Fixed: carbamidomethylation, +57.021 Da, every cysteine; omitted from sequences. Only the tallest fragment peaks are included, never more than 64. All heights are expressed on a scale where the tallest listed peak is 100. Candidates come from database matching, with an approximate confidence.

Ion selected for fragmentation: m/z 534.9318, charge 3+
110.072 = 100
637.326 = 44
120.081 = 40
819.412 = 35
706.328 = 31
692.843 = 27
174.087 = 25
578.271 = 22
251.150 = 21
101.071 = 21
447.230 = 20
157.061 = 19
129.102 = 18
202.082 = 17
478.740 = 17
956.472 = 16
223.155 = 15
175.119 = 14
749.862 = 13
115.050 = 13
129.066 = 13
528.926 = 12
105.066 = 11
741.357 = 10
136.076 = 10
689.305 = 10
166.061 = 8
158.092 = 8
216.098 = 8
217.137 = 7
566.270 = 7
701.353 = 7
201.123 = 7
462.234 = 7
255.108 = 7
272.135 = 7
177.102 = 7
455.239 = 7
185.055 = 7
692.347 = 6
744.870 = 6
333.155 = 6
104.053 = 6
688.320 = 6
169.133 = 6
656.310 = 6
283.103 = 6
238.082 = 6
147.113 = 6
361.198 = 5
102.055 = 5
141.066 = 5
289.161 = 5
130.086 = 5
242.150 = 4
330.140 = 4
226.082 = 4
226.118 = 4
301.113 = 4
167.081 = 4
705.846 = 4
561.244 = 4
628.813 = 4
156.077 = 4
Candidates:
#1 NSQGFIHLQMGTNR, probability 0.99
Elemental formula: C67H107N23O21S
Precursor error: +0.2 ppm
Cleavages seen: 10 of 13
Measured neutral mass: 1601.774 Da
Peak assignments: 101.071 Q immonium, 104.053 M immonium, 110.072 H immonium, 120.081 F immonium, 158.092 y1-NH3+, 174.087 a2+, 175.119 y1+, 185.055 b2-NH3+, 202.082 b2+, 216.098 int SQ, 223.155 int IH-CO, 242.150 int LQ, 251.150 int IH, 272.135 y2-NH3+, 289.161 y2+, 330.140 b3+, 333.155 int QGF, 447.230 y4+, 455.239 int GFIH, 478.740 y8++, 528.926 p-H2O+++, 561.244 y5-NH3+, 578.271 y5+, 628.813 y11-NH3++, 637.326 y11++, 688.320 y6-H2O+, 689.305 y6-NH3+, 692.347 y12-H2O++, 692.843 y12-NH3++, 701.353 y12++, 706.328 y6+, 744.870 y13++, 819.412 y7+, 956.472 y8+

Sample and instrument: The sample analysed here came from Brugia malayi. Recorded for this sample: material: whole worms; time: adult male; treatment: PNGase F deglycosylation in 18O water; extract: total tryptic peptides (no enrichment). Enzymatic digestion was performed using trypsin. The instrument used was Q Exactive.